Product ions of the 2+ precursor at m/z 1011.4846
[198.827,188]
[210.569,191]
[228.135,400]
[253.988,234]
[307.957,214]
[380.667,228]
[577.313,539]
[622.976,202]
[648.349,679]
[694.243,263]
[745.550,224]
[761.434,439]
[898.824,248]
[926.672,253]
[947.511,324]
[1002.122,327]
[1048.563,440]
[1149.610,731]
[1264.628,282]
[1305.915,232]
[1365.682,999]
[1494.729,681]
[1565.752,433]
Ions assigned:
y5	577.313
y6	648.349
y7	761.434
y8	947.511
y9	1048.563
y10	1149.610
y11	1264.628
y12	1365.682
y13	1494.729
y14	1565.752
b3	228.135
Candidate: GGLNDAETDTTWLAGITMR
Reliability: 99%
Modifications: none
Calculated mass: 2020.9524 Da
Precursor error: +1.1 ppm
Matched intensity: 68%
Cleavages seen: 11 of 18
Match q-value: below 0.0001
Protein's organism: Chlorobaculum tepidum
Observed mass: 2020.955 Da
Order not fixed by the main ion series: G1-L3, N4-D5, G15-R19

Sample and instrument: Sample source (organism): Chlorobaculum tepidum TLS. Sample conditions: material: whole cell lysate; time: 40 hours post incubation. The enzyme used for digestion was trypsin. Fragmentation technique: HCD.